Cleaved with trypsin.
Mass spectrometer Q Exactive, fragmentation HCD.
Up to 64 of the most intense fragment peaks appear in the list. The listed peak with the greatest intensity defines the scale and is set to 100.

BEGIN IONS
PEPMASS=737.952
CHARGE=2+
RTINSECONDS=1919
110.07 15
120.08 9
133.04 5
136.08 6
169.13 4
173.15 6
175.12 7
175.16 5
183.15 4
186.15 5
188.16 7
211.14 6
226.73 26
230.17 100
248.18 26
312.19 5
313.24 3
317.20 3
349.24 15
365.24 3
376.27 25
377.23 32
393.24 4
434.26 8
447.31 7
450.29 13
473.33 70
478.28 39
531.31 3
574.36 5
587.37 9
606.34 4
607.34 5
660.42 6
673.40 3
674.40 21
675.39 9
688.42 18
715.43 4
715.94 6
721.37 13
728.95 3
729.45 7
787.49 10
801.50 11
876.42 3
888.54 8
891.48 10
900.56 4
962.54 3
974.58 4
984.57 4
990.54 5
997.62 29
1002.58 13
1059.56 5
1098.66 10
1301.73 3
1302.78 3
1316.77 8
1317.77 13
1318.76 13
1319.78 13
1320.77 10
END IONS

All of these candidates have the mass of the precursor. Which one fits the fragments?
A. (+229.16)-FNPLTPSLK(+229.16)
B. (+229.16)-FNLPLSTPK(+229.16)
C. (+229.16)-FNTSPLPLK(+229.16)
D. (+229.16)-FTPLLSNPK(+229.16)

Pick D, (+229.16)-FTPLLSNPK(+229.16).

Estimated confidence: 99%
Identified fragments:
y1+: 376.27
y2+: 473.33
y3+: 587.37
y4+: 674.40
y5+: 787.49
y6+: 900.56
y7+: 997.62
y8+: 1098.66
b1+: 377.23
b2+: 478.28
b4+: 688.42
b5+: 801.50
b6+: 888.54
b7+: 1002.58
b7-H2O+: 984.57
a1+: 349.24
a2+: 450.29
a4+: 660.42
a7+: 974.58
prec-H2O++: 728.95
prec-NH3++: 729.45
internal PL-CO: 183.15
internal PL: 211.14
internal TPL: 312.19
imm F: 120.08
whole tag: 230.17